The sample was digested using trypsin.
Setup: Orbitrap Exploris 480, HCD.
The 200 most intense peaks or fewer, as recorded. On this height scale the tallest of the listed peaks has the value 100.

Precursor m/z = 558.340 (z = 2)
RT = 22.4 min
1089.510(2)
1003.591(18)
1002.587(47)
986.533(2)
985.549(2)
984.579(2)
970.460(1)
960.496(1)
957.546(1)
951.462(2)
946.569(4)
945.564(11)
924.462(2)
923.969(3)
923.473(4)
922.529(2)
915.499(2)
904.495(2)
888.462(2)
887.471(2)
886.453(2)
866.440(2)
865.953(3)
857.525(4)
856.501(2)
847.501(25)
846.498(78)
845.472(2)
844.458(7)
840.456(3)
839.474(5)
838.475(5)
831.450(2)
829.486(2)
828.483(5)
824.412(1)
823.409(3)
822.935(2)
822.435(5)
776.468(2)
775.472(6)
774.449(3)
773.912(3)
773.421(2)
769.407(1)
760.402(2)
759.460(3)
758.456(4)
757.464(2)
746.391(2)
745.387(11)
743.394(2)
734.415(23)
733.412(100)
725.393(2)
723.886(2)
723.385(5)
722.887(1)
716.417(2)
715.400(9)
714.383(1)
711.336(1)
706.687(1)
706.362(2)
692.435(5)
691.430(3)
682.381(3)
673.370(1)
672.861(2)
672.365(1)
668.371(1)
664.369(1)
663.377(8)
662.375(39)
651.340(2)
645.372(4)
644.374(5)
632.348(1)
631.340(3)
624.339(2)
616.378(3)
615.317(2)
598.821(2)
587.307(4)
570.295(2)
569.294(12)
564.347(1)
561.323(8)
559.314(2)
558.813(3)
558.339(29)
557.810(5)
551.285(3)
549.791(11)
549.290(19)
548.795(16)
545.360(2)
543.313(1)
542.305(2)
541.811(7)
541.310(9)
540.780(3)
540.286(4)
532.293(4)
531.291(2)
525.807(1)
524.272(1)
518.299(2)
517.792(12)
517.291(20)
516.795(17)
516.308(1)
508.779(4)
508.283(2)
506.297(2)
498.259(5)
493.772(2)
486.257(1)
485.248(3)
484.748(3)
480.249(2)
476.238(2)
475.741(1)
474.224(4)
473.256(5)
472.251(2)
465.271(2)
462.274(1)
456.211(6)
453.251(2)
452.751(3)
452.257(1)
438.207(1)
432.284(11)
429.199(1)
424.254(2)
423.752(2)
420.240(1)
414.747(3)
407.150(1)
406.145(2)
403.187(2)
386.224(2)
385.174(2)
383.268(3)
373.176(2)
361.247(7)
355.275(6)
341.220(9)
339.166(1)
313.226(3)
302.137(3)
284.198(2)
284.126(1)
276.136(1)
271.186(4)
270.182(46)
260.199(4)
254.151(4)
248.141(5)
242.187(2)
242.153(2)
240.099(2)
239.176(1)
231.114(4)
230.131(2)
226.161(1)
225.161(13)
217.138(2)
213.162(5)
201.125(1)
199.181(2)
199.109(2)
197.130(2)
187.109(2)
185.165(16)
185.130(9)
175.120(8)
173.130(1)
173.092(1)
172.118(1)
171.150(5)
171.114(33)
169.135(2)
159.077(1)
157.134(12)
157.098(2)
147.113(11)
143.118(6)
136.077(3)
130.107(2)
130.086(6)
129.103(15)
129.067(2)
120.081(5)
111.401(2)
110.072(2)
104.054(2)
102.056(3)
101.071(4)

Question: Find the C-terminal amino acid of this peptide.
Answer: That is lysine (K).

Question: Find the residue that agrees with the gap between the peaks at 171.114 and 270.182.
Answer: The gap amounts to 99.068; the matching residue is valine (V) at residue mass 99.068.

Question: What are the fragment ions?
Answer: [(147.113, "y1"), (260.199, "y2"), (361.247, "y3"), (432.284, "y4"), (561.323, "y5"), (662.375, "y6"), (733.412, "y7"), (846.498, "y8"), (423.752, "y8++"), (945.564, "y9"), (1002.587, "y10"), (171.114, "b2"), (270.182, "b3"), (383.268, "b4"), (129.103, "y1-H2O"), (130.086, "y1-NH3"), (715.400, "y7-H2O"), (828.483, "y8-H2O"), (414.747, "y8-H2O++"), (984.579, "y10-H2O"), (838.475, "b9-H2O"), (143.118, "a2"), (242.187, "a3"), (558.339, "parent++"), (157.098, "internal-GV"), (157.134, "internal-IA-CO"), (173.092, "internal-AT"), (185.130, "internal-IA"), (185.165, "internal-VI-CO"), (213.162, "internal-VI"), (284.126, "internal-ATE-H2O"), (284.198, "internal-VIA"), (302.137, "internal-ATE"), (341.220, "internal-GVIA"), (373.176, "internal-ATEA"), (403.187, "internal-TEAT"), (102.056, "immonium E"), (130.107, "y1-H2O isotope"), (172.118, "b2 isotope"), (271.186, "b3 isotope"), (424.254, "y8++ isotope"), (663.377, "y6 isotope"), (734.415, "y7 isotope"), (829.486, "y8-H2O isotope"), (839.474, "b9-H2O isotope"), (847.501, "y8 isotope"), (946.569, "y9 isotope"), (1003.591, "y10 isotope")]

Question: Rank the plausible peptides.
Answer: IGVIATEATIK
ID confidence: high, 99%

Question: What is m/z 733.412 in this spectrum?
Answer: The ion at m/z 733.412 is y7, corresponding to the last 7 residues (ATEATIK), charge 1+.

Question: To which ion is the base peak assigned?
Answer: For m/z 733.412, the assignment is y7: the last 7 residues (ATEATIK), charge 1+.

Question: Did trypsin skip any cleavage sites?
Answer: None present.